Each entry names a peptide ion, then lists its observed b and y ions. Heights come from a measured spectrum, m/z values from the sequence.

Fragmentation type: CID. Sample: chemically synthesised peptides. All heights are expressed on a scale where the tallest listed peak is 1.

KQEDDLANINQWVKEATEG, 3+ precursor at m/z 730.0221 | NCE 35
(205.082, 0.01) = y2
(251.119, 0.01) = b4 2+
(306.130, 0.06) = y3
(365.174, 0.01) = b6 2+
(367.190, 0.01) = y7 2+
(377.167, 0.01) = y4
(386.203, 0.01) = b3
(400.693, 0.01) = b7 2+
(457.714, 0.02) = b8 2+
(460.230, 0.01) = y8 2+
(501.230, 0.02) = b4
(506.209, 0.03) = y5
(514.256, 0.09) = b9 2+
(524.259, 0.01) = y9 2+
(571.278, 0.03) = b10 2+
(581.280, 0.03) = y10 2+
(616.257, 0.05) = b5
(634.304, 0.20) = y6
(635.307, 0.21) = b11 2+
(637.822, 0.03) = y11 2+
(730.362, 0.01) = y13 2+
(733.373, 0.01) = y7
(777.881, 0.32) = b13 2+
(800.378, 0.06) = b7
(841.928, 0.10) = b14 2+
(844.418, 0.01) = y15 2+
(906.450, 0.20) = b15 2+
(914.421, 0.07) = b8
(919.452, 0.09) = y8
(941.968, 0.97) = b16 2+
(966.453, 0.01) = y17 2+
(992.492, 1.00) = b17 2+
(1027.505, 0.06) = b9
(1030.482, 0.02) = y18 2+
(1047.510, 0.02) = y9
(1057.013, 0.01) = b18 2+
(1141.548, 0.02) = b10
(1161.553, 0.03) = y10
(1269.607, 0.01) = b11
(1274.638, 0.01) = y11
(1388.680, 0.01) = y12
(1455.686, 0.01) = b12
(1554.755, 0.01) = b13
(1572.802, 0.01) = y14

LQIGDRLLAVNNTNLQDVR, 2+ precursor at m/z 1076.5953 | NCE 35
(355.234, 0.01) = b3
(389.214, 0.02) = y3
(412.255, 0.01) = b4
(517.273, 0.03) = y4
(527.282, 0.01) = b5
(537.270, 0.01) = y9 2+
(540.332, 0.01) = b10 2+
(597.354, 0.01) = b11 2+
(622.323, 0.01) = y11 2+
(630.357, 0.04) = y5
(654.375, 0.01) = b12 2+
(683.383, 0.08) = b6
(735.407, 0.01) = y13 2+
(744.400, 0.08) = y6
(761.920, 0.02) = b14 2+
(796.468, 0.04) = b7
(813.458, 1.00) = y14 2+
(818.462, 0.03) = b15 2+
(845.448, 0.07) = y7
(870.971, 0.02) = y15 2+
(882.492, 0.07) = b16 2+
(899.482, 0.03) = y16 2+
(909.552, 0.13) = b8
(956.024, 0.08) = y17 2+
(959.490, 0.09) = y8
(980.589, 0.10) = b9
(1020.053, 0.04) = y18 2+
(1079.657, 0.03) = b10
(1172.602, 0.13) = y10
(1193.700, 0.06) = b11
(1243.639, 0.19) = y11
(1307.743, 0.06) = b12
(1356.723, 0.10) = y12
(1408.791, 0.06) = b13
(1469.807, 0.13) = y13
(1522.834, 0.07) = b14
(1635.918, 0.03) = b15
(1740.935, 0.01) = y15
(1763.976, 0.05) = b16
(1797.957, 0.01) = y16
(1879.003, 0.84) = b17
(1911.041, 0.01) = y17
(1978.072, 0.07) = b18

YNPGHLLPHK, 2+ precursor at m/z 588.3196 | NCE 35
(278.114, 0.12) = b2
(284.172, 0.02) = y2
(285.127, 0.01) = b5 2+
(304.200, 0.10) = y5 2+
(341.669, 0.01) = b6 2+
(372.729, 0.08) = y6 2+
(375.166, 0.02) = b3
(381.224, 0.21) = y3
(398.211, 0.01) = b7 2+
(401.240, 0.01) = y7 2+
(432.188, 0.18) = b4
(446.737, 0.01) = b8 2+
(449.767, 1.00) = y8 2+
(494.309, 0.07) = y4
(506.788, 0.07) = y9 2+
(515.267, 0.13) = b9 2+
(569.247, 0.05) = b5
(607.393, 0.05) = y5
(682.331, 0.08) = b6
(744.452, 0.04) = y6
(795.415, 0.25) = b7
(801.473, 0.03) = y7
(892.468, 0.02) = b8
(898.526, 0.36) = y8
(1012.569, 0.01) = y9
(1029.526, 0.08) = b9

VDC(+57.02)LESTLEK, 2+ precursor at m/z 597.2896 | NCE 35
(215.103, 0.10) = b2
(276.155, 0.10) = y2
(353.685, 0.01) = y6 2+
(375.133, 0.29) = b3
(389.239, 0.08) = y3
(410.227, 0.01) = y7 2+
(488.217, 0.15) = b4
(490.242, 1.00) = y8 2+
(490.287, 1.00) = y4
(547.755, 0.10) = y9 2+
(577.319, 0.50) = y5
(617.260, 0.16) = b5
(704.292, 0.04) = b6
(706.362, 0.75) = y6
(805.340, 0.01) = b7
(819.446, 0.44) = y7
(918.424, 0.04) = b8
(979.477, 0.46) = y8
(1047.466, 0.12) = b9
(1094.503, 0.12) = y9

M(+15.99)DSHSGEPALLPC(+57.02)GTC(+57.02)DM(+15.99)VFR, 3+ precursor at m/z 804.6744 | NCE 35
(244.084, 0.01) = b4 2+
(263.070, 0.01) = b2
(316.111, 0.01) = b6 2+
(322.187, 0.02) = y2
(342.163, 0.01) = y5 2+
(350.102, 0.01) = b3
(380.632, 0.01) = b7 2+
(421.256, 0.01) = y3
(422.178, 0.01) = y6 2+
(429.158, 0.01) = b8 2+
(464.677, 0.04) = b9 2+
(487.161, 0.01) = b4
(521.219, 0.29) = b10 2+
(574.193, 0.01) = b5
(577.761, 0.45) = b11 2+
(581.228, 0.01) = y9 2+
(626.287, 0.02) = b12 2+
(629.754, 1.00) = y10 2+
(631.214, 0.15) = b6
(683.318, 0.02) = y5
(686.296, 0.15) = y11 2+
(706.303, 0.03) = b13 2+
(734.813, 0.01) = b14 2+
(742.838, 0.04) = y12 2+
(760.257, 0.05) = b7
(778.357, 0.01) = y13 2+
(785.337, 0.02) = b15 2+
(826.883, 0.03) = y14 2+
(843.349, 0.02) = y6
(857.309, 0.01) = b8
(865.353, 0.01) = b16 2+
(891.405, 0.01) = y15 2+
(922.866, 0.01) = b17 2+
(928.346, 0.07) = b9
(944.396, 0.02) = y7
(996.384, 0.02) = b18 2+
(1001.418, 0.04) = y8
(1041.431, 0.16) = b10
(1045.918, 0.09) = b19 2+
(1075.477, 0.01) = y19 2+
(1119.452, 0.06) = b20 2+
(1132.990, 0.01) = y20 2+
(1154.515, 0.43) = b11
(1161.449, 0.01) = y9
(1251.567, 0.01) = b12
(1258.501, 0.43) = y10
(1371.585, 0.02) = y11
(1411.598, 0.01) = b13
(1569.667, 0.01) = b15

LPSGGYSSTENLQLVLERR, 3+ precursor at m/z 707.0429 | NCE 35
(211.144, 0.01) = b2
(287.177, 0.01) = y4 2+
(298.176, 0.01) = b3
(331.220, 0.02) = y2
(355.198, 0.01) = b4
(393.253, 0.01) = y6 2+
(412.219, 0.01) = b5
(457.283, 0.01) = y7 2+
(460.263, 0.01) = y3
(570.846, 0.03) = y9 2+
(573.347, 0.01) = y4
(575.282, 0.01) = b6
(635.367, 0.02) = y10 2+
(662.314, 0.01) = b7
(672.415, 0.02) = y5
(685.891, 0.09) = y11 2+
(729.407, 0.12) = y12 2+
(749.346, 0.01) = b8
(772.923, 0.34) = y13 2+
(785.499, 0.01) = y6
(854.455, 0.18) = y14 2+
(882.966, 0.17) = y15 2+
(911.476, 0.36) = y16 2+
(913.558, 0.01) = y7
(954.992, 1.00) = y17 2+
(973.005, 0.02) = b18 2+
(979.437, 0.01) = b10
(1003.519, 0.16) = y18 2+
(1026.642, 0.01) = y8
(1093.480, 0.01) = b11
(1140.685, 0.01) = y9
(1206.564, 0.01) = b12
(1334.622, 0.01) = b13
(1447.706, 0.01) = b14
(1544.839, 0.01) = y13
(1546.775, 0.01) = b15
(1788.901, 0.01) = b17

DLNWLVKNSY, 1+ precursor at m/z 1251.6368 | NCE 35
(383.156, 0.02) = y3
(511.251, 0.66) = y4
(529.241, 0.24) = b4
(610.320, 0.54) = y5
(642.325, 0.47) = b5
(723.404, 0.24) = y6
(741.393, 0.69) = b6
(869.488, 0.08) = b7
(909.483, 0.24) = y7
(983.531, 0.91) = b8
(1023.526, 0.14) = y8
(1070.563, 1.00) = b9
(1136.610, 0.40) = y9

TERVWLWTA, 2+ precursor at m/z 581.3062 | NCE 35
(191.103, 0.14) = y2
(231.098, 0.01) = b2
(377.182, 0.15) = y3
(387.199, 0.02) = b3
(393.219, 0.01) = b6 2+
(466.261, 0.01) = y7 2+
(486.259, 0.18) = b7 2+
(486.267, 0.18) = b4
(490.266, 0.05) = y4
(530.782, 0.01) = y8 2+
(536.782, 1.00) = b8 2+
(672.346, 0.13) = b5
(676.345, 0.04) = y5
(775.414, 0.02) = y6
(785.430, 0.32) = b6
(931.515, 0.02) = y7
(971.510, 0.48) = b7
(1072.557, 0.01) = b8

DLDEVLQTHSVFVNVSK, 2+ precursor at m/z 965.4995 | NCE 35
(333.213, 0.11) = y3
(344.145, 0.16) = b3
(440.250, 0.01) = y8 2+
(447.256, 0.65) = y4
(473.188, 0.28) = b4
(508.780, 0.05) = y9 2+
(526.256, 0.07) = b9 2+
(546.325, 0.25) = y5
(559.304, 0.01) = y10 2+
(569.772, 0.02) = b10 2+
(572.256, 0.47) = b5
(619.307, 0.05) = b11 2+
(623.333, 0.05) = y11 2+
(679.875, 0.21) = y12 2+
(685.340, 0.30) = b6
(693.393, 0.83) = y6
(729.409, 0.12) = y13 2+
(792.461, 0.27) = y7
(793.930, 0.37) = y14 2+
(799.396, 0.06) = b14 2+
(813.399, 0.08) = b7
(848.931, 0.14) = b15 2+
(851.444, 0.36) = y15 2+
(879.493, 0.62) = y8
(892.447, 0.04) = b16 2+
(907.986, 0.39) = y16 2+
(914.447, 0.21) = b8
(1016.552, 0.78) = y9
(1051.505, 0.18) = b9
(1117.600, 1.00) = y10
(1138.537, 0.20) = b10
(1237.606, 0.47) = b11
(1245.659, 0.62) = y11
(1358.743, 0.81) = y12
(1384.674, 0.45) = b12
(1457.811, 0.08) = y13
(1483.743, 0.71) = b13
(1586.854, 0.01) = y14
(1597.786, 0.11) = b14
(1696.854, 0.33) = b15
(1701.881, 0.01) = y15
(1783.886, 0.05) = b16

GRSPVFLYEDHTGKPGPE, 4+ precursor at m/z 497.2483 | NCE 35
(148.060, 0.01) = y1
(151.085, 0.01) = b3 2+
(199.611, 0.01) = b4 2+
(214.130, 0.02) = b2
(245.113, 0.01) = y2
(249.145, 0.05) = b5 2+
(264.145, 0.01) = y5 2+
(292.656, 0.01) = y6 2+
(301.162, 0.04) = b3
(302.135, 0.01) = y3
(322.679, 0.20) = b6 2+
(343.179, 0.01) = y7 2+
(356.165, 0.01) = y10 3+
(379.221, 0.53) = b7 2+
(398.215, 0.02) = b4
(399.187, 0.01) = y4
(410.519, 0.10) = y11 3+
(411.709, 0.03) = y8 2+
(434.547, 0.01) = b11 3+
(448.214, 0.31) = y12 3+
(460.753, 0.13) = b8 2+
(468.230, 0.01) = b12 3+
(469.222, 0.38) = y9 2+
(487.237, 0.01) = b13 3+
(525.274, 0.05) = b9 2+
(527.282, 0.01) = y5
(530.260, 0.01) = y14 3+
(533.744, 0.12) = y10 2+
(562.611, 0.01) = y15 3+
(581.293, 0.02) = b16 3+
(582.788, 0.02) = b10 2+
(584.304, 0.02) = y6
(591.621, 0.01) = y16 3+
(613.644, 0.03) = b17 3+
(615.275, 1.00) = y11 2+
(643.655, 0.01) = y17 3+
(644.352, 0.12) = b6
(651.317, 0.01) = b11 2+
(671.817, 0.59) = y12 2+
(685.352, 0.01) = y7
(701.841, 0.01) = b12 2+
(730.352, 0.01) = b13 2+
(745.352, 0.56) = y13 2+
(757.436, 0.03) = b7
(794.399, 0.01) = b14 2+
(794.886, 0.01) = y14 2+
(822.410, 0.01) = y8
(843.412, 0.01) = y15 2+
(920.499, 0.01) = b8
(937.437, 0.01) = y9

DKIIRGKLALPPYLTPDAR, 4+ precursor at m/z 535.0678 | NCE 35
(175.119, 0.01) = y1
(179.110, 0.01) = b3 2+
(181.095, 0.01) = y3 2+
(209.471, 0.01) = b5 3+
(228.478, 0.01) = b6 3+
(229.622, 0.08) = y4 2+
(244.129, 0.01) = b2
(246.156, 0.11) = y2
(271.176, 0.01) = b7 3+
(280.145, 0.05) = y5 2+
(336.687, 0.02) = y6 2+
(342.214, 0.01) = b6 2+
(357.213, 0.01) = b3
(361.183, 0.02) = y3
(370.245, 0.01) = b10 3+
(406.261, 0.02) = b7 2+
(418.219, 0.01) = y7 2+
(434.947, 0.16) = b12 3+
(458.236, 0.34) = y4
(462.803, 0.02) = b8 2+
(466.745, 0.01) = y8 2+
(470.297, 0.01) = b4
(485.617, 0.01) = y13 3+
(489.301, 0.40) = b13 3+
(498.322, 0.01) = b9 2+
(504.624, 0.01) = y14 3+
(515.272, 0.09) = y9 2+
(526.996, 0.19) = b14 3+
(559.283, 0.22) = y5
(560.678, 1.00) = b15 3+
(593.029, 0.01) = b16 3+
(603.390, 0.03) = b11 2+
(607.332, 0.02) = y11 2+
(626.398, 0.14) = b5
(631.372, 0.09) = b17 3+
(632.047, 0.06) = y17 3+
(651.916, 0.02) = b12 2+
(663.874, 0.01) = y12 2+
(672.367, 0.10) = y6
(683.420, 0.01) = b6
(733.448, 0.34) = b13 2+
(756.433, 0.01) = y14 2+
(789.990, 0.19) = b14 2+
(811.515, 0.01) = b7
(834.483, 0.01) = y15 2+
(835.431, 0.02) = y7
(840.514, 0.12) = b15 2+
(889.040, 0.01) = b16 2+
(891.025, 0.01) = y16 2+
(924.599, 0.01) = b8
(932.484, 0.01) = y8
(946.554, 0.01) = b17 2+
(947.567, 0.01) = y17 2+
(995.636, 0.01) = b9
(1011.615, 0.01) = y18 2+
(1029.536, 0.01) = y9
(1108.720, 0.01) = b10

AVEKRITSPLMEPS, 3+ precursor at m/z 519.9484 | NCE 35
(171.113, 0.01) = b2
(203.103, 0.16) = y2
(292.679, 0.01) = b5 2+
(300.155, 0.01) = b3
(332.145, 0.02) = y3
(349.221, 0.01) = b6 2+
(399.745, 0.01) = b7 2+
(428.250, 0.01) = b4
(443.261, 0.01) = b8 2+
(463.186, 0.01) = y4
(491.788, 0.01) = b9 2+
(548.330, 0.03) = b10 2+
(576.270, 0.01) = y5
(584.352, 0.01) = b5
(613.850, 0.09) = b11 2+
(629.845, 0.01) = y11 2+
(673.323, 0.01) = y6
(678.371, 1.00) = b12 2+
(694.366, 0.01) = y12 2+
(697.436, 0.01) = b6
(726.898, 0.01) = b13 2+
(743.900, 0.01) = y13 2+
(760.355, 0.01) = y7
(798.483, 0.01) = b7
(885.515, 0.01) = b8

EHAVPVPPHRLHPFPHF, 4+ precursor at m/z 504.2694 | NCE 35
(166.086, 0.02) = y1
(219.111, 0.01) = b4 2+
(261.131, 0.01) = y6 3+
(267.109, 0.05) = b2
(267.637, 0.05) = b5 2+
(274.137, 0.01) = y4 2+
(303.145, 0.02) = y2
(322.663, 0.17) = y5 2+
(338.146, 0.03) = b3
(350.859, 0.01) = y8 3+
(365.698, 0.01) = b7 2+
(374.205, 0.01) = b10 3+
(391.193, 0.09) = y6 2+
(396.546, 0.02) = y9 3+
(400.198, 0.03) = y3
(414.224, 0.01) = b8 2+
(428.896, 0.02) = y10 3+
(437.214, 0.08) = b4
(447.735, 0.02) = y7 2+
(457.586, 0.01) = b12 3+
(461.247, 1.00) = y11 3+
(482.754, 0.02) = b9 2+
(526.621, 0.75) = y13 3+
(534.267, 0.05) = b5
(538.960, 0.01) = b14 3+
(559.644, 0.15) = y14 3+
(560.804, 0.01) = b10 2+
(571.311, 0.01) = b15 3+
(583.323, 0.12) = y15 3+
(594.315, 0.05) = y9 2+
(617.346, 0.13) = b11 2+
(633.336, 0.16) = b6
(642.841, 0.42) = y10 2+
(644.319, 0.16) = y5
(685.876, 0.09) = b12 2+
(691.367, 0.81) = y11 2+
(734.402, 0.01) = b13 2+
(740.902, 0.01) = y12 2+
(781.378, 0.01) = y6
(789.428, 0.09) = y13 2+
(827.441, 0.01) = b8
(874.481, 0.01) = y15 2+
(894.462, 0.01) = y7
(924.992, 0.01) = b16 2+
(1050.563, 0.01) = y8
(1233.685, 0.01) = b11